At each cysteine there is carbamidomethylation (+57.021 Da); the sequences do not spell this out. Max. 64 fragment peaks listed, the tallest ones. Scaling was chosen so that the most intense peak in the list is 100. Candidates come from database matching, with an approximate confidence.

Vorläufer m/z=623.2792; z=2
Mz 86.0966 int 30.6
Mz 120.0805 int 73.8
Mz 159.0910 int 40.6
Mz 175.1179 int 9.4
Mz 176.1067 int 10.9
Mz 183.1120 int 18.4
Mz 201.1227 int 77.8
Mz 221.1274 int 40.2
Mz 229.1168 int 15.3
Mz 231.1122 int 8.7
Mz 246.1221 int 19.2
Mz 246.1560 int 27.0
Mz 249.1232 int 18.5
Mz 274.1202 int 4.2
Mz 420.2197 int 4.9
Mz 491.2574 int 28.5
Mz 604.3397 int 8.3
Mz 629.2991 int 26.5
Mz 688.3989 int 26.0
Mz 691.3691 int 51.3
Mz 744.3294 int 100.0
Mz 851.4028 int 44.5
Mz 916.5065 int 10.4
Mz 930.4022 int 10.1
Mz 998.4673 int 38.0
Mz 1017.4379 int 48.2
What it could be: {"EVSWDGSFYR": "near certain, 99%"}
PTMs: none | Precursor error: -1.9 ppm | Bond coverage: 5 of 9 | From protein: Phosphoribosylamine--glycine ligase (purD, A0A2S3W9F0) | Protein positions: 405-414
Fragment ions:
ion	m/z
y1 +R	175.1179
y5	629.2991
y6 +D	744.3294
y7 +W	930.4022
y8 +S	1017.4379
b2 +EV	229.1168
a2	201.1227
immonium F	120.0805
immonium W	159.0910

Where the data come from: Source organism: Pseudomonas putida KT2440. Sample conditions: strain: PaW85 (KT2440 isogenic); material: whole cells; genotype: truA deletion; medium: M9 glucose + casamino acids; time: mid-log phase. Digestion enzyme: trypsin. Note that the instrument was LTQ Orbitrap XL.